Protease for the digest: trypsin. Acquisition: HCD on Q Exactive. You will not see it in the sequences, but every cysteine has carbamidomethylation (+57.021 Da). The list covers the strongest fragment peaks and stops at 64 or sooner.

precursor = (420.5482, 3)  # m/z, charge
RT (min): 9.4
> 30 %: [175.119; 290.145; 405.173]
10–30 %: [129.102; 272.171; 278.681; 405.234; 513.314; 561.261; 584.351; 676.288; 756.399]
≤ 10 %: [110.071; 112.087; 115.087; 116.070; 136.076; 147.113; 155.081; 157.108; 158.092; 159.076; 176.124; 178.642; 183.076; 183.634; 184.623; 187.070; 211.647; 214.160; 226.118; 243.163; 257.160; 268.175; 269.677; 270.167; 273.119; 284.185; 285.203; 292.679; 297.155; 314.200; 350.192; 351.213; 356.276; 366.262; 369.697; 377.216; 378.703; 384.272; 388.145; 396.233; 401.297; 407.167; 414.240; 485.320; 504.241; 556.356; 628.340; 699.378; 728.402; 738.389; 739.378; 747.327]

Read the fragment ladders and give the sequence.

Charge 3+ and m/z 420.5482 put the neutral mass of the precursor at 1258.623 Da.

y-ion ladder, read starting at the C-terminus, from H2O plus a proton (19.018):
y1 175.119: +156.101 = R
y2 290.145: +115.026 = D
y3 405.173: +115.028 = maybe D
y4 504.241: +99.068 = V
y5 561.261: +57.020 = G
y6 676.288: +115.027 = D
y7 747.327: +71.039 = A
Last y ion to MH+: 512.30 = a stretch of undetermined residues

In the b series, reading runs from the N-terminus and begins at a proton (1.007):
b2 285.203: +284.196 = a mass that would fit K + R
b3 384.272: +99.069 = V
b4 513.314: +129.042 = E
b5 584.351: +71.037 = A
b6 699.378: +115.027 = D
b7 756.399: +57.021 = G

These singly charged ions give only part of the sequence: [284.196]VEADGV[115.028]DR.

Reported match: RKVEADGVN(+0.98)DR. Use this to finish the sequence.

RK weighs 284.196, for the gap of 284.196.
N(+0.98) weighs 115.027, for the gap of 115.028.
Total: 1258.627 Da calculated, 1258.623 Da from the precursor.

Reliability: very strong
Peak assignments: 175.119 y1+ | 290.145 y2+ | 405.173 y3+ | 504.241 y4+ | 561.261 y5+ | 676.288 y6+ | 747.327 y7+ | 285.203 b2+ | 384.272 b3+ | 513.314 b4+ | 257.160 b4++ | 584.351 b5+ | 292.679 b5++ | 699.378 b6+ | 350.192 b6++ | 756.399 b7+ | 378.703 b7++ | 157.108 y1-H2O+ | 158.092 y1-NH3+ | 273.119 y2-NH3+ | 388.145 y3-NH3+ | 268.175 b2-NH3+ | 366.262 b3-H2O+ | 183.634 b3-H2O++ | 738.389 b7-H2O+ | 739.378 b7-NH3+ | 369.697 b7-H2O++ | 356.276 a3+ | 485.320 a4+ | 556.356 a5+ | 728.402 a7+ | 159.076 int(AD-CO) | 187.070 int(AD) | 112.087 imm(R-NH3) | 176.124 y1+ 13C